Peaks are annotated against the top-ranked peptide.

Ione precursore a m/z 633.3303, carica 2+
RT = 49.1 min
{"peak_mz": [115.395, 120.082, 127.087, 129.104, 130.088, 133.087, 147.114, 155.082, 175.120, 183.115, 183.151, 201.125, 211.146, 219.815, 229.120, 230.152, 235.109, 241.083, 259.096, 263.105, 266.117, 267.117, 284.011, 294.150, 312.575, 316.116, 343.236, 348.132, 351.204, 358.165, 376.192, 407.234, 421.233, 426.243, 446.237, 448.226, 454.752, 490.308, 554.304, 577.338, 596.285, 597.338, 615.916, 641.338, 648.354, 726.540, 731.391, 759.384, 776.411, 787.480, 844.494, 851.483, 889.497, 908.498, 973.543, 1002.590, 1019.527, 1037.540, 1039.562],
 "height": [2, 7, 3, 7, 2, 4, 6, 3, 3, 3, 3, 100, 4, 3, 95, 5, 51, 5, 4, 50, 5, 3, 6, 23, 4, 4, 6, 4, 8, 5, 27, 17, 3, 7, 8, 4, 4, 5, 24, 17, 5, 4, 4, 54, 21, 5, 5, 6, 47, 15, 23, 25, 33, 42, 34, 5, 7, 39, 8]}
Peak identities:
mz,ion
147.114,y1
294.150,y2
407.234,y3
554.304,y4
641.338,y5
851.483,y7
426.243,y7^2+
908.498,y8
454.752,y8^2+
1037.540,y9
229.120,b2
358.165,b3
129.104,y1-18
130.088,y1-17
230.152,y2-64
343.236,y3-64
490.308,y4-64
577.338,y5-64
787.480,y7-64
844.494,y8-64
446.237,y8-17^2+
973.543,y9-64
1019.527,y9-18
201.125,a2
127.087,GP-28 internal
155.082,GP internal
183.151,PL-28 internal
211.146,PL internal
235.109,SF internal
241.083,EE-18 internal
259.096,EE internal
316.116,EEG internal
120.082,Imm-F
Suggested sequence: VEEGPLSFLM(ox)K
How sure: 0.99
Lower-ranked matches: none close
Modified residues: oxidation on M10
Formula: C57H92N12O18S
Calculated mass: 1264.6373 Da
Precursor error: +6.9 ppm
Backbone bonds with an ion: 8 of 10
Measured neutral mass: 1264.646 Da

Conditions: Source organism: Homo sapiens. Enzyme used for proteolysis: trypsin. Fragmentation used: HCD.